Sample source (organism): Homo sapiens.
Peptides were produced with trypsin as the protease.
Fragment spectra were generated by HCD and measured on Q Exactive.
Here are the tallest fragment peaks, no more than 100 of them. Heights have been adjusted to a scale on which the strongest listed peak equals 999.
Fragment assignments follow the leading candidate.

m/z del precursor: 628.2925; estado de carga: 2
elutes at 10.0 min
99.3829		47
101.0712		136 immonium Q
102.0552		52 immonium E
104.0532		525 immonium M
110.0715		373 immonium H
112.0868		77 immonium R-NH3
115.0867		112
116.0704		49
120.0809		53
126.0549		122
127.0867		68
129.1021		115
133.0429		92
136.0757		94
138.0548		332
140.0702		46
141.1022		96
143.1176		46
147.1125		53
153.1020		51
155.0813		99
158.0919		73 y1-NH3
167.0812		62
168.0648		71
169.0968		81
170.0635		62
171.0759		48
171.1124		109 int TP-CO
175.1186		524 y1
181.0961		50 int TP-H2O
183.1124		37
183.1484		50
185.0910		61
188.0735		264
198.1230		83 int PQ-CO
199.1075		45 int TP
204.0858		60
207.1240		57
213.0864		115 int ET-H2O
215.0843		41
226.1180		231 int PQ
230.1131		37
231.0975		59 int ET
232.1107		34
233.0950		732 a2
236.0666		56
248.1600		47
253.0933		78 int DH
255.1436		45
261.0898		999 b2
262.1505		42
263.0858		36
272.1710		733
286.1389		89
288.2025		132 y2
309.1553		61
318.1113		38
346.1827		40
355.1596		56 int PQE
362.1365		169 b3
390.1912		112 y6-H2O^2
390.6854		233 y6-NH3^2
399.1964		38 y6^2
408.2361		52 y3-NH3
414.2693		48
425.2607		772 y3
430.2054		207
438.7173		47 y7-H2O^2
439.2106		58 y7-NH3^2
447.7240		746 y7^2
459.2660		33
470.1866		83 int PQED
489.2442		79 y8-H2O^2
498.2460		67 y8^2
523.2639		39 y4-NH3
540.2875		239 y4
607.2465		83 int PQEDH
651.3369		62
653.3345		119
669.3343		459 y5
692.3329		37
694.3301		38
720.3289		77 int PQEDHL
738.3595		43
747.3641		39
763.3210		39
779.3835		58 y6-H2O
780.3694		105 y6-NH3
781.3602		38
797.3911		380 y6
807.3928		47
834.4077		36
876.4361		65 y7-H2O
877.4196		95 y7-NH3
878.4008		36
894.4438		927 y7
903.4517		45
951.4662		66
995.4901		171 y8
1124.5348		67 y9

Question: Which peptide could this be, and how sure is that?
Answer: METPQEDHLR
Conf.: 99%

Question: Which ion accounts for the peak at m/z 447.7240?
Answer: mz=447.7240; ion=y7^2; description=the last 7 residues (PQEDHLR), charge 2+

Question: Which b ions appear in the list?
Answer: b2 and b3.